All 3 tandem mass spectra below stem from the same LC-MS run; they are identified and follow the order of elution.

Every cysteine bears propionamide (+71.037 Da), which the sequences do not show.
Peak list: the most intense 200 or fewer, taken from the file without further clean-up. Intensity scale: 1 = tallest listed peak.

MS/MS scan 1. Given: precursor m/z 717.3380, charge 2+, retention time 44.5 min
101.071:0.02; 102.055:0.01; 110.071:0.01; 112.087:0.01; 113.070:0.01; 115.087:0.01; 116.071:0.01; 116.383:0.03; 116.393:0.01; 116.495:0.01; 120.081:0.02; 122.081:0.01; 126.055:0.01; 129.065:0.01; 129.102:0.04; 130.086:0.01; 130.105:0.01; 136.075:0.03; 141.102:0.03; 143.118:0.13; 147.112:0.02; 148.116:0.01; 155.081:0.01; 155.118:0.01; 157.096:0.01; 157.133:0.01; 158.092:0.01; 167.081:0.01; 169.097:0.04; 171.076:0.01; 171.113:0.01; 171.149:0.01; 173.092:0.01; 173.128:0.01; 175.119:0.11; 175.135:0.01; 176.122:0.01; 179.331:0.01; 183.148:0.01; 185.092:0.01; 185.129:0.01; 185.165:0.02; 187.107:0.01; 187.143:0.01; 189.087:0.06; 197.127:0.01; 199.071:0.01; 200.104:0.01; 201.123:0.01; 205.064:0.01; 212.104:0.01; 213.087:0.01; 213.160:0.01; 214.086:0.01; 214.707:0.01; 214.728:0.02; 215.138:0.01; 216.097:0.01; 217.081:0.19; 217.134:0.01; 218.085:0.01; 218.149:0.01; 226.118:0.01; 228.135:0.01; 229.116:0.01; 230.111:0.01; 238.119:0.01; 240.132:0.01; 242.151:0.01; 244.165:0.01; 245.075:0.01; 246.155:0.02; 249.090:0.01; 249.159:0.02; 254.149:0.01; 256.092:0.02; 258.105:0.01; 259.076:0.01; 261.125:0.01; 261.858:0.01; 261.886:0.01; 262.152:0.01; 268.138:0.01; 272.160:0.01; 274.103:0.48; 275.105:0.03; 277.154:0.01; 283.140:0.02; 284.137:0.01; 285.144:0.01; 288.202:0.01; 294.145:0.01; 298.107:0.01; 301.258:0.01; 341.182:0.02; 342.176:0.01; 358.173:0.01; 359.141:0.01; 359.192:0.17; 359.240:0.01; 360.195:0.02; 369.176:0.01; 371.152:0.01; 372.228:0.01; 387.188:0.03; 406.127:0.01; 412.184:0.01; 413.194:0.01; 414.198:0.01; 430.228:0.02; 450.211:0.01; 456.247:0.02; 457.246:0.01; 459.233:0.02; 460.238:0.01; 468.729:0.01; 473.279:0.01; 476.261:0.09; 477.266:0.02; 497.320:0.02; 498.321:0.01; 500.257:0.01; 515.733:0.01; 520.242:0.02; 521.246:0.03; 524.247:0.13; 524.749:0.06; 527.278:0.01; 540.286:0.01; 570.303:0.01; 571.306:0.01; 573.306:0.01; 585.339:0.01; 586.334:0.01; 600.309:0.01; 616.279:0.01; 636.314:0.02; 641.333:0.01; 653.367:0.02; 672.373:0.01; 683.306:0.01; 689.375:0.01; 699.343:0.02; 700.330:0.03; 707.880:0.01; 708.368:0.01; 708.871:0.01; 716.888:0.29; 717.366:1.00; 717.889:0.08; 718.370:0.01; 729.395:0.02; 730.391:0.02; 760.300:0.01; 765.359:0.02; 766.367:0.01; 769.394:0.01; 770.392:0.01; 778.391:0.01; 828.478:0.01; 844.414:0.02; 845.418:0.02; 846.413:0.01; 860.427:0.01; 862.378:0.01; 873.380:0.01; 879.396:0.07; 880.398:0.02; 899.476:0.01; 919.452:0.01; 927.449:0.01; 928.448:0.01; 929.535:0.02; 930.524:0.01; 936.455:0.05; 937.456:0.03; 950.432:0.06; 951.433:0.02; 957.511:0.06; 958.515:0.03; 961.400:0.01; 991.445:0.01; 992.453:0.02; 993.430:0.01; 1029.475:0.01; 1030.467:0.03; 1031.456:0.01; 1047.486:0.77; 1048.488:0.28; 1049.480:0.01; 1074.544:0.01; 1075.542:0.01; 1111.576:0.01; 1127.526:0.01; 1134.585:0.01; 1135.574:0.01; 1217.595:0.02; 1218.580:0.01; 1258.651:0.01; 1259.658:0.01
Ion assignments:
1047.486,y9
274.103,b3
1048.488,y9 iso1
217.081,b2
359.192,a4
524.247,y9++
143.118,internal-GI-CO
175.119,y1
879.396,y7
950.432,y8
524.749,y9++ iso1
189.087,a2
169.097,internal-PA
141.102,internal-PA-CO
387.188,b4
275.105,b3 iso1
1030.467,y9-NH3
636.314,y5
256.092,b3-H2O
765.359,y6
951.433,y8 iso1
360.195,a4 iso1
1217.595,y11
880.398,y7 iso1
283.140,internal-PAN
158.092,y1-NH3
171.113,internal-GI
515.733,y9-NH3++
112.087,Imm-R-NH3
412.184,internal-PANE
359.240,y3
176.122,y1 iso1
1029.475,y9-H2O
766.367,y6 iso1
369.176,b4-H2O
185.129,internal-AL
288.202,y2
218.085,b2 iso1
473.279,y4
199.071,b2-H2O
862.378,y7-NH3
102.055,Imm-E
157.133,internal-AL-CO
Candidate sequences:
1. SEGIPANEM(diox)NALR (0.90)

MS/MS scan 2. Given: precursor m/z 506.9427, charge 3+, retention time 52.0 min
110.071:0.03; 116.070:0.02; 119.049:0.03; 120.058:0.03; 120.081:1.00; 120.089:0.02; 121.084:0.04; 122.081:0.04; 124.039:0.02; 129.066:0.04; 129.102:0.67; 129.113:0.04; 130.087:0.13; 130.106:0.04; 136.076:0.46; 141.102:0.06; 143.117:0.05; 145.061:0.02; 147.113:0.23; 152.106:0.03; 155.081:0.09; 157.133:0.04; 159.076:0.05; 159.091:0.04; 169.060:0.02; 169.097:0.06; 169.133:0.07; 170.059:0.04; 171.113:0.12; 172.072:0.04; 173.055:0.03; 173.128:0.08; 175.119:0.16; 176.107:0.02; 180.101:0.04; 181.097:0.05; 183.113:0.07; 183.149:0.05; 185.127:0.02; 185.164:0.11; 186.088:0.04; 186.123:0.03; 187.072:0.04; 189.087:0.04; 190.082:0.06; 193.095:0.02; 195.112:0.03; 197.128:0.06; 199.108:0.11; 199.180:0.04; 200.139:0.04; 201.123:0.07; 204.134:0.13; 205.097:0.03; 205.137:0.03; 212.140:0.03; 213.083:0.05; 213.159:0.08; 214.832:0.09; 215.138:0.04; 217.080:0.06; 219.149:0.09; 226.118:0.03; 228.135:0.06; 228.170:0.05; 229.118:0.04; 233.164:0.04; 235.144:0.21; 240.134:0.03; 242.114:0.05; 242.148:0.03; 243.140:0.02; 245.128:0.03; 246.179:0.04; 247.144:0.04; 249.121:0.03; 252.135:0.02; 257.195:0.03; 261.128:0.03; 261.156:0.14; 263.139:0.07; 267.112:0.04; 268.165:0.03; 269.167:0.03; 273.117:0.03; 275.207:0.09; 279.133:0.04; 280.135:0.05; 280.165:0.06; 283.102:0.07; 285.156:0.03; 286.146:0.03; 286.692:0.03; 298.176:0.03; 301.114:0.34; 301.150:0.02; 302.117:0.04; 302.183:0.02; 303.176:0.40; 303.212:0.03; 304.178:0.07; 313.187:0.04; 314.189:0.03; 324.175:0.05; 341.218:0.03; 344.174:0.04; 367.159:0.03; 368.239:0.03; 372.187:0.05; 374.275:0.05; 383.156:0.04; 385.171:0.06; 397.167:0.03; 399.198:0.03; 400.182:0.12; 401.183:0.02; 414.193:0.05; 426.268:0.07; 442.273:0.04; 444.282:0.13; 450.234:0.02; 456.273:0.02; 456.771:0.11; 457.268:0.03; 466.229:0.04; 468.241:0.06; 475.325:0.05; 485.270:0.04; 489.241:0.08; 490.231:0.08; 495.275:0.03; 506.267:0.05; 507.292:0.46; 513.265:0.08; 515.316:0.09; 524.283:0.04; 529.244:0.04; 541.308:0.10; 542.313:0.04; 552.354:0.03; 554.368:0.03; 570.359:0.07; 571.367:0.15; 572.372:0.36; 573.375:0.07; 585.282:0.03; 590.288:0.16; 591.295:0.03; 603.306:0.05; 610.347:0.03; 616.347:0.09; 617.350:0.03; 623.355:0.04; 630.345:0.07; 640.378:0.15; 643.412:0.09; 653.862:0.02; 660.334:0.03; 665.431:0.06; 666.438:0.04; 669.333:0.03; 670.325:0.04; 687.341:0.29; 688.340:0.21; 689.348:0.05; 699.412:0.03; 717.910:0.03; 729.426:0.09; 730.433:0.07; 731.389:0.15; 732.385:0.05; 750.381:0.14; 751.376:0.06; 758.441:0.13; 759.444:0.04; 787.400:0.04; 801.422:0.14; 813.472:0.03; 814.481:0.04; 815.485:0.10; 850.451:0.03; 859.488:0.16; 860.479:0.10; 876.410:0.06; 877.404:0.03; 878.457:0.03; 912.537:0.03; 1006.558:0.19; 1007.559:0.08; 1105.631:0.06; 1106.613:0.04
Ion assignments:
120.081,Imm-F
129.102,y1-H2O
572.372,y5
301.114,internal-N(deam)GQ
147.113,y1
1006.558,y9
859.488,y8
758.441,y7
130.087,y1-NH3
400.182,internal-N(deam)GQV
275.207,y2
643.412,y6
513.265,b5
1007.559,y9 iso1
201.123,a2
426.268,internal-PTVK
573.375,y5 iso1
876.410,b8
385.171,internal-TDAP
1105.631,y10
280.165,internal-PTV-H2O
374.275,y3
475.325,y4
414.193,b4
121.084,Imm-F iso1
759.444,y7 iso1
485.270,a5
302.117,internal-N(deam)GQ iso1
130.106,y1-H2O iso1
229.118,b2
660.334,b6
554.368,y5-H2O
286.692,y5++
298.176,internal-PTV
257.195,y2-H2O
397.167,b4-NH3
495.275,y9-NH3++
285.156,internal-GQV
401.183,internal-N(deam)GQV iso1
Candidate sequences:
1. LN(deam)GQVFTDAPTVKK (0.95)

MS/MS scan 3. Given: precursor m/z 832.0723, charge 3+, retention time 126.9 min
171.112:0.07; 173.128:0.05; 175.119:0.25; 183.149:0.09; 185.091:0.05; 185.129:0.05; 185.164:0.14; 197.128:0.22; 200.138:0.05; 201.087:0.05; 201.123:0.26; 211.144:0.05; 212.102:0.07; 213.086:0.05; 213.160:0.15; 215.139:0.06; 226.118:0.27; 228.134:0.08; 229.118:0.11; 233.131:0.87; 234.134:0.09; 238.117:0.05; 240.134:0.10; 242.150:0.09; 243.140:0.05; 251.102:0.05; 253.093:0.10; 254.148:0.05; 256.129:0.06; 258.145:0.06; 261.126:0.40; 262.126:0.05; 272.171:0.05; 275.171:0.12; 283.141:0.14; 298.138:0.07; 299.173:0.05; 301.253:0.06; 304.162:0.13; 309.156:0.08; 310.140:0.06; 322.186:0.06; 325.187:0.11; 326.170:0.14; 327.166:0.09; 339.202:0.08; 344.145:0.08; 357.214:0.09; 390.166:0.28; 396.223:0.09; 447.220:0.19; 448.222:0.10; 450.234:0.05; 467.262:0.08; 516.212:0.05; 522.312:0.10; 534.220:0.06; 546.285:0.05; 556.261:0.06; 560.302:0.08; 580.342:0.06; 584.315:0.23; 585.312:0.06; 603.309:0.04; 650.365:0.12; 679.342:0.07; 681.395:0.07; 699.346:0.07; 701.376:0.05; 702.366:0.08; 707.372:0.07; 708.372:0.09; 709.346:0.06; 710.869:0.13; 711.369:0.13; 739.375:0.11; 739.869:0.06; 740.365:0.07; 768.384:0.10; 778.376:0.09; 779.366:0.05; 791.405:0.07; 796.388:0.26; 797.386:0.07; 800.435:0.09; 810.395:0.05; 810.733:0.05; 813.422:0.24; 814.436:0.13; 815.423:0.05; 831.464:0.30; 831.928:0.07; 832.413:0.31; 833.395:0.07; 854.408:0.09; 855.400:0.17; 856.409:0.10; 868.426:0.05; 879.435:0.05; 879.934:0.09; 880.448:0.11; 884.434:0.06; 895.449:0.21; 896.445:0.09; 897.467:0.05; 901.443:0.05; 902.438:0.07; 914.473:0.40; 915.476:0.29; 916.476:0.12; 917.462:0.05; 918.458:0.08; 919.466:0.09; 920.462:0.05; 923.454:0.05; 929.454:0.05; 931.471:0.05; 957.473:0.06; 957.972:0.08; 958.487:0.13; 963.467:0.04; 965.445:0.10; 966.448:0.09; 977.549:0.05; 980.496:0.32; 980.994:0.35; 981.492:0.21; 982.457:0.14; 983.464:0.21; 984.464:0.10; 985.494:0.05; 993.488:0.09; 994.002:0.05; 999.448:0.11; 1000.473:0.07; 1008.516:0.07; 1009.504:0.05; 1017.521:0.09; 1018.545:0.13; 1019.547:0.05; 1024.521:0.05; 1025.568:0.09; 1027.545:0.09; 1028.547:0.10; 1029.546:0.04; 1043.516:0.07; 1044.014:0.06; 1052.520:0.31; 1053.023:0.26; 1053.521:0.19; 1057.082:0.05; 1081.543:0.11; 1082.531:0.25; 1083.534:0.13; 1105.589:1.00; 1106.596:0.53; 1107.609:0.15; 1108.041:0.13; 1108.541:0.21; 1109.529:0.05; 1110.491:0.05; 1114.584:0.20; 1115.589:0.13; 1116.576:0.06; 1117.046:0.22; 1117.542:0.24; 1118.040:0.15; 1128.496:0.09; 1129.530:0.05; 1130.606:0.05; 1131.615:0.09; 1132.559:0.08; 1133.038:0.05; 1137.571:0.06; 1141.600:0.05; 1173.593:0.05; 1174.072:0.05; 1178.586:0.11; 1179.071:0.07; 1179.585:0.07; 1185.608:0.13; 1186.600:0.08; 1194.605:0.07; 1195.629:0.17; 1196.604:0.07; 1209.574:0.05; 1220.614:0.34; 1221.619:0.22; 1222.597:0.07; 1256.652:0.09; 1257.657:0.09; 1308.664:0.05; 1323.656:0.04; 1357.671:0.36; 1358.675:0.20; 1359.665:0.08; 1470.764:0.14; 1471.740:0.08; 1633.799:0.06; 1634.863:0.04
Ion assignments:
1105.589,y9
233.131,a2
1106.596,y9 iso1
261.126,b2
1357.671,y11
980.994,y16++ iso1
1220.614,y10
980.496,y16++
1052.520,y18++
390.166,b3
796.388,y6
1053.023,y18++ iso1
175.119,y1
1117.542,y19++ iso1
197.128,b2-CH4SO
1221.619,y10 iso1
1117.046,y19++
1108.541,y19-NH3++
981.492,y16++ iso2
895.449,y7
1358.675,y11 iso1
1053.521,y18++ iso2
1107.609,y9 iso2
1118.040,y19++ iso2
1470.764,y12
326.170,b3-CH4SO
304.162,y2
1108.041,y19-H2O++
965.445,b17-H2O++
234.134,a2 iso1
778.376,y6-H2O
327.166,internal-PQT
309.156,internal-PQT-H2O
1043.516,y18-H2O++
797.386,y6 iso1
679.342,y11++
1044.014,y18-H2O++ iso1
534.220,b5
709.346,y5
1633.799,y13
923.454,y15-NH3++
1173.593,y20++
546.285,y4
779.366,y6-NH3
516.212,b5-H2O
603.309,internal-PQTYL
Candidate sequences:
1. M(ox)LEGSPQTYLHDPIVSYLEER isolated at M+1 (0.99)

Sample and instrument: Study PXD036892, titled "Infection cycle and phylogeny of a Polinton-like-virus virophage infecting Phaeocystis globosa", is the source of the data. The study isolates and characterises a virophage (PgVV-14T) that co-infects the alga Phaeocystis globosa together with the giant virus PgV-14T. Proteomics was done on purified viral particles, a virophage-only lysate, and infected versus control cells at early, middle and late infection (4, 6 and 8 h). Sample details: method: Q Exactive HF. Proteolytic enzyme: trypsin. Fragmentation was carried out by HCD.